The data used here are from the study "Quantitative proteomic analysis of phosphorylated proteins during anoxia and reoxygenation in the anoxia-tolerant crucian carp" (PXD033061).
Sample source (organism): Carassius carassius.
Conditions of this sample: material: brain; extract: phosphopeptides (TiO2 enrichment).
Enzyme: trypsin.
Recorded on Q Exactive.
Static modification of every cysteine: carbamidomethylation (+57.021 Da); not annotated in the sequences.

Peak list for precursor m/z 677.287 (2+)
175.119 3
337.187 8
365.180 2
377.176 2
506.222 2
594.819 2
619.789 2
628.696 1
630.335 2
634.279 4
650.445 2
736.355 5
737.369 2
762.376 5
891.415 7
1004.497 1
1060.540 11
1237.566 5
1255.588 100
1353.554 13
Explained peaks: 175.12 y1, 365.18 b4-98, 377.18 y3, 506.22 y4, 634.28 y5, 762.38 y6, 891.42 y7, 1004.50 y8
Hits:
  [Gln->pyro-Glu]-QAS[Phospho]IEKQESDR | very likely, 90%
PTMs: cyclisation to pyroglutamate on the N-terminus and phosphorylation on S3 | Chemical formula: C51H85N16O25P | Share of listed intensity explained: 15% | Bond coverage: 7 of 10 | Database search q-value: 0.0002